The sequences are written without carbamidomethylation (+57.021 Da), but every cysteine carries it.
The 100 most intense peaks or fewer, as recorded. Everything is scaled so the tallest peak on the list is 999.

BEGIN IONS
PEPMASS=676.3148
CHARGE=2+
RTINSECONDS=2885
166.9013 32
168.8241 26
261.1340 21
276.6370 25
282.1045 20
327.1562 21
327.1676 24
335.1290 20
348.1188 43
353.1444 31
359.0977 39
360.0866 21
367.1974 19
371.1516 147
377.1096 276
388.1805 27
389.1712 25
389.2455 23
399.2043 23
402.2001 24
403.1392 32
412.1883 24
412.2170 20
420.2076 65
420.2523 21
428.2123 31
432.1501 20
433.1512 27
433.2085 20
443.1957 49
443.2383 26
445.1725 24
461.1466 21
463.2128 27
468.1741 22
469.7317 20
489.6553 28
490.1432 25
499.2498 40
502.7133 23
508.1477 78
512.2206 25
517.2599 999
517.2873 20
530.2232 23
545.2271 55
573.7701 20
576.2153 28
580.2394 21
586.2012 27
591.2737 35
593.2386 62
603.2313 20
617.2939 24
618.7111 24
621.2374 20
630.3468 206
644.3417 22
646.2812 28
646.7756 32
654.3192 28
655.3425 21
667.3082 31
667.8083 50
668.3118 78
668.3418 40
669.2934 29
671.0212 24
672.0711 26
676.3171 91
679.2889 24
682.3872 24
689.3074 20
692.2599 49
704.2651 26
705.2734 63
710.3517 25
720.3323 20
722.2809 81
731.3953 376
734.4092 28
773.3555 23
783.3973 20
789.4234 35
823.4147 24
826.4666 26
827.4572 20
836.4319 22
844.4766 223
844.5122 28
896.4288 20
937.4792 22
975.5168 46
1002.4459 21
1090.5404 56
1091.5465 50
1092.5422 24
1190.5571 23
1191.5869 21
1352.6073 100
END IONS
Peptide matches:
* CTDMLTIPGSEK - 0.99
Chemical formula: C55H94N14O21S2
Explained intensity: 60%
Cleavages seen: 8 of 11
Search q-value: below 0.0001
Residues the ladder does not order: G9-K12
Ion assignments: y5+ = 517.26, y7+ = 731.40, b3+ = 377.11, y8+ = 844.48, y6+ = 630.35, precursor++ = 676.32, b6+ = 722.28, b4+ = 508.15, precursor-NH3++ M+1 = 668.31, y4+ = 420.21, a5+ = 593.24, y10+ = 1090.54, precursor-NH3++ = 667.81, y10+ M+1 = 1091.55, y9+ = 975.52, internal TDM = 348.12, y5-H2O+ = 499.25, b3-H2O+ = 359.10, precursor-H2O++ = 667.31, b6-H2O+ = 704.27, y8-H2O+ = 826.47, b4-H2O+ = 490.14, y4-H2O+ = 402.20, y10+ M+2 = 1092.54, y11+ = 1191.59, b5-H2O+ = 603.23, b5+ = 621.24, y8-NH3+ = 827.46

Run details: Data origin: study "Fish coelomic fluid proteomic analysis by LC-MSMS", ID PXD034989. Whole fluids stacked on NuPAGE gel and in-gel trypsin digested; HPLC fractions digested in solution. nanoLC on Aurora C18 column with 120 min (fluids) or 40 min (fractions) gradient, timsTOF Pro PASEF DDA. Cleaved with trypsin. The measurements were made on timsTOF Pro.